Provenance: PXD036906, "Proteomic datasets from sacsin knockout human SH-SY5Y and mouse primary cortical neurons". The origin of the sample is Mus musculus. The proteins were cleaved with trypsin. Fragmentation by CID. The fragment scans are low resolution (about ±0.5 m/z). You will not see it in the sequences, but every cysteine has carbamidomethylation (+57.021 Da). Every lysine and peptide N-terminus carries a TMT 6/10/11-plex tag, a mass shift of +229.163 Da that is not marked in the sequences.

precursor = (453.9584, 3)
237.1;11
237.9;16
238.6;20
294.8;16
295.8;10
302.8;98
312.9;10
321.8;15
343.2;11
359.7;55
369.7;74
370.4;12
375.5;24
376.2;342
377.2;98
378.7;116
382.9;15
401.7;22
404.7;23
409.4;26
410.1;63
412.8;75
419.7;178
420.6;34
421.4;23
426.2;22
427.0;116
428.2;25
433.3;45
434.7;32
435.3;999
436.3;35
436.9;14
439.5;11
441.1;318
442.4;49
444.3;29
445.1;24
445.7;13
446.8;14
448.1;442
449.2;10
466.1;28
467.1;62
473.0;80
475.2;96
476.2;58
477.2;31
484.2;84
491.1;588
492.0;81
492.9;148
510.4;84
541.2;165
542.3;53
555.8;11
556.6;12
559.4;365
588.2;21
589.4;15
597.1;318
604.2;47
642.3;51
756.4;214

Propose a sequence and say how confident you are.
LVVTNLDK
Conf.: 99%

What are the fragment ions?
| m/z | ion |
|---|---|
| 302.8 | y3^2 |
| 359.7 | y4^2 |
| 376.2 | y1 |
| 377.2 | y1 isotope |
| 378.7 | b5^2 |
| 410.1 | y5^2 |
| 435.3 | b6^2 |
| 442.4 | b2 |
| 448.1 | parent-H2O^3 |
| 491.1 | y2 |
| 492.0 | y2 isotope |
| 492.9 | b7^2 |
| 541.2 | b3 |
| 542.3 | b3 isotope |
| 604.2 | y3 |
| 642.3 | b4 |
| 756.4 | b5 |

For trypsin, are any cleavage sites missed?
Missed cleavages: none.

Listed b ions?
b2, b3, b4, b5, b6 and b7.

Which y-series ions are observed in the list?
y1, y2, y3, y4 and y5.

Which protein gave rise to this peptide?
Nck-associated protein 1 (Nckap1, P28660), residues 670 to 677.